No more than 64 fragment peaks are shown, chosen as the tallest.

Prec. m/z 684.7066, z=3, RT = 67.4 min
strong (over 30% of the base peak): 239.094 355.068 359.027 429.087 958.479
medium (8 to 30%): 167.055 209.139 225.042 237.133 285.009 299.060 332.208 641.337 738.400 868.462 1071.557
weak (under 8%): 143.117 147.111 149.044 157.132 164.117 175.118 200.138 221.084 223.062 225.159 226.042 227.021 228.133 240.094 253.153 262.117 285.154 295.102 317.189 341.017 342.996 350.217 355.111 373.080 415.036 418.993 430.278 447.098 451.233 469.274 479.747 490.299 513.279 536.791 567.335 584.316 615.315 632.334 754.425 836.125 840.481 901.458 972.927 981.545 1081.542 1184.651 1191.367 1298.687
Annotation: 175.118 = y1 | 317.189 = y3 | 430.278 = y4 | 567.335 = y5 | 738.400 = y7 | 901.458 = y8 | 451.233 = y8^2 | 958.479 = y9 | 479.747 = y9^2 | 1071.557 = y10 | 1184.651 = y11 | 1298.687 = y12 | 237.133 = b2 | 350.217 = b3 | 513.279 = b4 | 584.316 = b5 | 641.337 = b6 | 754.425 = b7 | 868.462 = b8 | 981.545 = b9 | 332.208 = b3-H2O | 209.139 = a2 | 285.154 = GLN internal
Peptide call: HVIYAGLNIIGYGNHLAAR, probability 99%
Elemental formula: C94H146N28O24
Calculated monoisotopic mass: 2051.1065 Da
Precursor mass error: -4.1 ppm
Bond coverage: 15 of 18
Protein: NADH-quinone oxidoreductase, membrane subunit L (nuoL, A0A0K2G6W3)
Location: 605-623
Protein's organism: Nitrospira moscoviensis
Observed mass: 2051.098 Da
Stretches of unproven order: H1-V2, G13-N14

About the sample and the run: Origin (species): Nitrospira moscoviensis. Sample details: run type: fraction series; strain: M-1; genome: NZ_CP011801.1; material: cells; medium: NOB mineral salts medium with nitrite; setting: membrane bioreactor, steady state; extract: soluble protein fraction, high pH reversed-phase fractionated; fraction: high pH fraction 8. Proteins were digested with trypsin. Instrument | Q Exactive.